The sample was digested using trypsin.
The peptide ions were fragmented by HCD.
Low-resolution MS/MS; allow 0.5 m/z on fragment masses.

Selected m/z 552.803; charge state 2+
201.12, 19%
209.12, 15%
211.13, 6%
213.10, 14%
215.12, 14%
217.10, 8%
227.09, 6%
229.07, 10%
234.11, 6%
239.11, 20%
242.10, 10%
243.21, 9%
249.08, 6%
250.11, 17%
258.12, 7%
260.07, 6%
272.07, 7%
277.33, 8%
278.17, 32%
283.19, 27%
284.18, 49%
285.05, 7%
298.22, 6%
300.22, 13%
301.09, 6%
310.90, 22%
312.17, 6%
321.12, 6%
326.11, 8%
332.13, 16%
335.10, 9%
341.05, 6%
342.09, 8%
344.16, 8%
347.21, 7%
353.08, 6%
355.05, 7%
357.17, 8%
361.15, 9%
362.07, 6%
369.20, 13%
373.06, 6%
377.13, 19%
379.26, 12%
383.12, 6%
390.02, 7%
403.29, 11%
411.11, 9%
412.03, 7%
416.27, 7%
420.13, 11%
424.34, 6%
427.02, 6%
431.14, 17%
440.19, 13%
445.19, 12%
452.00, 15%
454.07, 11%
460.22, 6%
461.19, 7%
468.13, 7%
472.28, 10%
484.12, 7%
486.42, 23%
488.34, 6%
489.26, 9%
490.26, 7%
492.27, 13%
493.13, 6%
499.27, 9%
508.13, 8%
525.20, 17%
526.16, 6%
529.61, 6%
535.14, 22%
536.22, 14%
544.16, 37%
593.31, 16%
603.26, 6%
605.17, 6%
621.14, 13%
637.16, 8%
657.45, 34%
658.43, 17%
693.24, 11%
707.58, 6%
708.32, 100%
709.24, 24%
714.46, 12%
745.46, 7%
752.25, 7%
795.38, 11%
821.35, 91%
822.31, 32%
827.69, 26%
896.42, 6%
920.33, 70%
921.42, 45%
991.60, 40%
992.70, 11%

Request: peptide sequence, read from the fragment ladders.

Precursor neutral mass is 1103.591 Da (m/z 552.803, charge state 2+).

We read the y series from the C-terminus, starting from water plus a proton (19.018):
y2 278.17: +259.15 = a gap (could be C(+57.02) + V, or K/Q + M, in either order)
y3 377.13: +98.96 = V
y4 492.27: +115.14 = D
y5 621.14: +128.87 = E
y6 708.32: +87.18 = S
y7 821.35: +113.03 = L/I
y8 920.33: +98.98 = V
y9 991.60: +71.27 = A
Mass difference, last y ion to MH+: 113.00 = L/I

Partial sequence: LAVLSEDV{259.15}. Leu and Ile weigh the same, so both are written L.

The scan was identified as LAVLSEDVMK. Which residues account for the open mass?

Gap 259.15 -> MK (259.135)
Its calculated mass is 1103.590 Da, and the precursor gives 1103.591.

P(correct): 99%
Matched peaks: 260.07 is y2-H2O+, 278.17 is y2+, 284.18 is b3+, 369.20 is a4+, 377.13 is y3+, 379.26 is b4-H2O+, 492.27 is y4+, 493.13 is y4+ isotope, 544.16 is prec-H2O++, 603.26 is y5-H2O+, 621.14 is y5+, 708.32 is y6+, 709.24 is y6+ isotope, 821.35 is y7+, 822.31 is y7+ isotope, 920.33 is y8+, 921.42 is y8+ isotope, 991.60 is y9+, 992.70 is y9+ isotope